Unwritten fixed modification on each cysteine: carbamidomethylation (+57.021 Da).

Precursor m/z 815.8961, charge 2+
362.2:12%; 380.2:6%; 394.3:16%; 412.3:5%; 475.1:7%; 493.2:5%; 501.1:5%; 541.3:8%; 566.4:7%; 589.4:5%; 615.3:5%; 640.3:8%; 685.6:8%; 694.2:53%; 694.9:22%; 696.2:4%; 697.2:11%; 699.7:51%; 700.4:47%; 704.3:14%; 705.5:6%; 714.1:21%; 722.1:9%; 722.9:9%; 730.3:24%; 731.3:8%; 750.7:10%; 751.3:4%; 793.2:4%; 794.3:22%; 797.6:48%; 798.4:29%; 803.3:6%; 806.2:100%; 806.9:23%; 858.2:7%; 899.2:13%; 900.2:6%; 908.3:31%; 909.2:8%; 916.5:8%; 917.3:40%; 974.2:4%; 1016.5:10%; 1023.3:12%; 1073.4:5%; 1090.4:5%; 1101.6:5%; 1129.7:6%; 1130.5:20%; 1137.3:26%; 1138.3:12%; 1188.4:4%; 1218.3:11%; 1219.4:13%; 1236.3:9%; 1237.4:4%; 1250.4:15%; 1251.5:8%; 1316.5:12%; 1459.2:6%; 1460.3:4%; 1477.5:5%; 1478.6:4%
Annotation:
412.3 y4+
541.3 y5+
640.3 y6+
803.3 y7+
917.3 y8+
1016.5 y9+
1130.5 y10+
1316.5 y11+
722.9 y12++
501.1 b4+
714.1 b6+
1090.4 b9+
1219.4 b10+
696.2 b6-H2O+
697.2 b6-NH3+
974.2 b8-NH3+
1073.4 b9-NH3+
806.9 precursor-H2O++
Call: ADQWNVNYVETSAK(+6) 99%
Mods: a heavy SILAC label on K14 | Calculated mass: 1629.7730 Da | Matched intensity: 22% | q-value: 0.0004 | Taxon: Mus musculus | Order not shown by the fragments: A1-D2, T11-K14

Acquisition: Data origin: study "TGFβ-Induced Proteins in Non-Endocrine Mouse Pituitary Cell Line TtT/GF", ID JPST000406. This sample is of Mus musculus origin. For digestion, trypsin was used. Spectrometer: LTQ Orbitrap. Expect fragment mass errors of up to 0.5 m/z.